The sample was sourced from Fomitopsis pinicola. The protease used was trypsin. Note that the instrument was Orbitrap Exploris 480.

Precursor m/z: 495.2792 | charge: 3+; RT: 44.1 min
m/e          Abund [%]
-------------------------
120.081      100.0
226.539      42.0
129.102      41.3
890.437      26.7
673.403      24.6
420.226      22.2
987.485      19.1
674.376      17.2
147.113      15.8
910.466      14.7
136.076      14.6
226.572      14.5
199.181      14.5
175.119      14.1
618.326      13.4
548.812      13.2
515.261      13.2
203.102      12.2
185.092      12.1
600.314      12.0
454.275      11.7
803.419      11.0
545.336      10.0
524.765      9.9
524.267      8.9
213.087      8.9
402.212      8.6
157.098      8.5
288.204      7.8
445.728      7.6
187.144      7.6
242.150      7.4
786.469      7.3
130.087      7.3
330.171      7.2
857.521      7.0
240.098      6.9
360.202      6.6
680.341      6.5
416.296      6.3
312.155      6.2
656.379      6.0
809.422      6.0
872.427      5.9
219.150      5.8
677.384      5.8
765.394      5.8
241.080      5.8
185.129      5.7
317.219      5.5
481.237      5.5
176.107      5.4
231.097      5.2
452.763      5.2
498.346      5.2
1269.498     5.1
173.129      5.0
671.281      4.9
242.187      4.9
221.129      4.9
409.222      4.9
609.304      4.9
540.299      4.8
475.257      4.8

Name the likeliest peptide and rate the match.
- QEIQQAIQELRK, 0.99

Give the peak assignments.
147.113: y1, 416.296: y3, 545.336: y4, 673.403: y5, 786.469: y6, 857.521: y7, 129.102: y1-18, 130.087: y1-17, 656.379: y5-17, 548.812: y9-17^2, 240.098: b2-18, 241.080: b2-17, 481.237: b4-18, 609.304: b5-18, 680.341: b6-18

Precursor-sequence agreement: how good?
Expected m/z 495.2791; deviation +0.2 ppm.

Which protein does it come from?
D-lactate dehydrogenase (cytochrome) (FOMPIDRAFT_134292, S8ESF5, Fomitopsis schrenkii), residues 64 to 75.